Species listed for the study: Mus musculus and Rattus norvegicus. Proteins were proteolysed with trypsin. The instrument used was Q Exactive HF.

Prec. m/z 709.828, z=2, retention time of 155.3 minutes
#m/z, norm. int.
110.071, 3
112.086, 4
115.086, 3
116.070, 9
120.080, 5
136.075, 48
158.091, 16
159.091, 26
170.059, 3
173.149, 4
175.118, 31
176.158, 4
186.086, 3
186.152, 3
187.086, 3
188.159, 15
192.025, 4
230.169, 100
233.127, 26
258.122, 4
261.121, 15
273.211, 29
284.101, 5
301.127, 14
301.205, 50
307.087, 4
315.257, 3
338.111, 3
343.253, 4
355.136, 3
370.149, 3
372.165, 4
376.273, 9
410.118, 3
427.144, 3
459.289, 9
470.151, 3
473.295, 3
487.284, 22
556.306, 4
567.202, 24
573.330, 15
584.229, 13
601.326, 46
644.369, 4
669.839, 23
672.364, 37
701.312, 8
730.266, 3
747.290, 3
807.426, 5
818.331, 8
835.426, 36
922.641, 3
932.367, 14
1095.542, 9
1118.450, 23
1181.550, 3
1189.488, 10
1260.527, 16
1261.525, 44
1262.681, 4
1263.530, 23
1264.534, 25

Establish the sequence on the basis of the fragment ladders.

The 2+ precursor at m/z 709.828 corresponds to a neutral mass of 1417.641 Da.

Here is the y series, read from the C-terminus and starting from water plus a proton (19.018):
y1 175.118: +156.100 = R
y? 584.229: +409.111 = a stretch that the mass alone does not identify
y? 747.290: +163.061 = Y
y? 818.331: +71.041 = A
y? 932.367: +114.036 = N
y? 1118.450: +186.083 = W
Gap from the last y ion to MH+: 300.20 = A with the terminal +229.16

b ions read from the N-terminal end; the starting point is a proton (1.007):
b1 301.205: +300.198 = A with the terminal +229.16
b2 487.284: +186.079 = W
b3 601.326: +114.042 = N
b4 672.364: +71.038 = A
b5 835.426: +163.062 = Y
b7 1095.542: +260.116 = a gap that fits L/I + M(+15.99), or P + Y (order open)
Gap from the last b ion to MH+ - H2O: 305.10 = a gap that fits C(+45.99) + R (order open)

Across the two ladders, b 1095.542 to the complement of y 175.118: 149.00 = C(+45.99)

Together the steps give [TMT6plex]-AWNAY[260.116]C[Methylthio]R, with each open stretch written as its mass.

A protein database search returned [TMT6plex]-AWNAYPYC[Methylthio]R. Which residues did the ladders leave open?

260.116: PY, 260.116 by calculation
Whole peptide: calculated 1417.647 Da, measured 1417.641.

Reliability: very high
Peak assignments:
tag ion	230.169
b1	301.205
imm Y	136.075
b3	601.326
b4	672.364
b5	835.426
y1	175.118
a1	273.211
internal YP-CO	233.127
imm W	159.091
y4-NH3	567.202
y8	1118.450
b2	487.284
y1-NH3	158.091
internal YP	261.121
a3	573.330
y7	932.367
internal WN	301.127
y4	584.229
b7	1095.542
a2	459.289
y6	818.331
precursor-NH3^2+	701.312
y4-NH3^2+	284.101
a5	807.426
a4	644.369
y2-NH3	307.087
internal WNA	372.165
imm R-NH3	112.086
y3-NH3	470.151
y5	747.290
y5-NH3	730.266
internal PYC[Methylthio]	410.118
internal NA	186.086